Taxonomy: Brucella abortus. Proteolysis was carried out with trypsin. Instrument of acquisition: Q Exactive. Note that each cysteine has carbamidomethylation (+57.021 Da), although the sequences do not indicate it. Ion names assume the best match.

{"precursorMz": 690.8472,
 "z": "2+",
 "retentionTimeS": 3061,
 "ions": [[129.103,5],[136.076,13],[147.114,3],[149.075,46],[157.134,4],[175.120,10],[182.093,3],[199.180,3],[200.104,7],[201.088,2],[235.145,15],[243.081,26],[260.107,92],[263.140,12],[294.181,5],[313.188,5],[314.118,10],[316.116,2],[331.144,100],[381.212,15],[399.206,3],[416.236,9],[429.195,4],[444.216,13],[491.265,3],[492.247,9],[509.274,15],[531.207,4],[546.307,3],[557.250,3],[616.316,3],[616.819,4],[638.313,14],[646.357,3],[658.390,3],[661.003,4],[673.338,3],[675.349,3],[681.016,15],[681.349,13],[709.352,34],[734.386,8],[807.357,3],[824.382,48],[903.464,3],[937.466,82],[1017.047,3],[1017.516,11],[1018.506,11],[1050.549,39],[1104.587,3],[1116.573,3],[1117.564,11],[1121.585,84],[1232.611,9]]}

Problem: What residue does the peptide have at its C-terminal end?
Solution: K, lysine.

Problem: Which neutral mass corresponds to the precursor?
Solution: 1379.680 Da, where the mass equals 2 times (m/z − 1.00728).

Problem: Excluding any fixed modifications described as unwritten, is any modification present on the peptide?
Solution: No, none.

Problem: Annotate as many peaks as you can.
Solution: 147.114 y1 +K, 294.181 y2 +F, 381.212 y3 +S, 509.274 y4 +Q, 638.313 y5 +E, 709.352 y6 +A, 824.382 y7 +D, 937.466 y8 +I, 1050.549 y9 +I, 1121.585 y10 +A, 260.107 b2 +MQ, 331.144 b3 +A, 129.103 y1-H2O, 491.265 y4-H2O, 492.247 y4-NH3, 807.357 y7-NH3, 1232.611 y11-NH3, 616.316 y11-H2O 2+, 616.819 y11-NH3 2+, 243.081 b2-NH3, 314.118 b3-NH3, 200.104 int QA, 201.088 int AE, 313.188 int QAI, 316.116 int DAE

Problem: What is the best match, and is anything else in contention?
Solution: MQAIIDAEQSFK, 99%

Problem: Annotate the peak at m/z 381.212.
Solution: The signal at m/z 381.212 is annotated y3: the last 3 residues (SFK), charge 1+.